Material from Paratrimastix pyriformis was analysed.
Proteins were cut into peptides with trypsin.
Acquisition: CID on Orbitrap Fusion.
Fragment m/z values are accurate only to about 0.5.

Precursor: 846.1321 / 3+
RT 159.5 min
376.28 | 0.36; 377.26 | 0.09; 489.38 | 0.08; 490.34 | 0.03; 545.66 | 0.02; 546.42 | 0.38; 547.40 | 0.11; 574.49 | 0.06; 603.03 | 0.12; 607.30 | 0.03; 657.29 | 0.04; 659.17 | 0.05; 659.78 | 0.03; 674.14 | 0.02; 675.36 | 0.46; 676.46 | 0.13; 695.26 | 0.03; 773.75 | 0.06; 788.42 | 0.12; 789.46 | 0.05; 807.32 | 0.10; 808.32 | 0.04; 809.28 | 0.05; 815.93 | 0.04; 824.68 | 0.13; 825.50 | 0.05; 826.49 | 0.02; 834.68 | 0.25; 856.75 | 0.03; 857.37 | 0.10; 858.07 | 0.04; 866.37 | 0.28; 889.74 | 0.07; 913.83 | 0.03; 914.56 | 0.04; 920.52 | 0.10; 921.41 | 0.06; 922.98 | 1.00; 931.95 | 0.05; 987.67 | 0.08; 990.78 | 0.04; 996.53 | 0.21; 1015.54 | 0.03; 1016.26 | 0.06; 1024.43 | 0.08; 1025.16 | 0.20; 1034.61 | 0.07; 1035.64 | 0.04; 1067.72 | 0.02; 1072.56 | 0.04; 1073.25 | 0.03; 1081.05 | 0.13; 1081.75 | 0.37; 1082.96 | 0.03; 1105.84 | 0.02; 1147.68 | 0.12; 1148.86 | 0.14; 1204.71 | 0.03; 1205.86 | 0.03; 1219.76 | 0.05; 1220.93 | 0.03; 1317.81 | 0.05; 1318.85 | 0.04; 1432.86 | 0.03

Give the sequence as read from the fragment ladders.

With m/z 846.1321 and charge 3+, the precursor has a neutral mass of 2535.374 Da.

Reading the y ions from the C-terminus, with water plus a proton (19.018) as the start:
y1 376.28: +357.26 = K(+229.16)
y2 489.38: +113.10 = L/I
y3 546.42: +57.04 = G
y4 675.36: +128.94 = E
y5 788.42: +113.06 = L/I
y6 889.74: +101.32 = T
y7 990.78: +101.04 = T
y8 1105.84: +115.06 = D
y9 1219.76: +113.92 = N
Spacing between the final y ion and MH+: 1316.62 = a gap (residues unknown)

b-ion series, N-terminus onward, starting at 1.007 (a proton):
b? 607.30: +606.29 = a gap (residues unknown)
b? 807.32: +200.02 = a gap that may be A + E, or L/I + S, or T + V (this step gives no order)
b? 920.52: +113.20 = L/I
b? 1034.61: +114.09 = N
b? 1147.68: +113.07 = L/I
b? 1204.71: +57.03 = G
b? 1317.81: +113.10 = L/I

That gives <gap 606.29><gap 200.02>LNLGLNDTTLEGLK(tmt); these steps do not settle the rest. I and L are not distinguished.

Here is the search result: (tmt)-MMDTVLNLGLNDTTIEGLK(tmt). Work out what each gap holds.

606.29: (tmt)-MMD, 606.271 by calculation
200.02: TV, 200.116 by calculation
The peptide's calculated mass is 2535.369 Da.

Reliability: 99%
Peaks accounted for: y1 = 376.28 | y2 = 489.38 | y3 = 546.42 | y4 = 675.36 | y5 = 788.42 | y6 = 889.74 | y7 = 990.78 | y8 = 1105.84 | y9 = 1219.76 | b3 = 607.30 | b5 = 807.32 | b6 = 920.52 | b7 = 1034.61 | b8 = 1147.68 | b9 = 1204.71 | b9(2+) = 603.03 | b10 = 1317.81 | b13(2+) = 824.68 | b17(2+) = 1024.43 | b18(2+) = 1081.05 | b17-18(2+) = 1015.54 | b14-18(2+) or b14-17(2+) = 866.37 | y1 M+1 = 377.26 | y2 M+1 = 490.34 | y3 M+1 = 547.40 | y4 M+1 = 676.46 | b5 M+1 = 808.32 | b6 M+1 = 921.41 | b7 M+1 = 1035.64 | b9 M+1 = 1205.86 | y9 M+1 = 1220.93 | b10 M+1 = 1318.85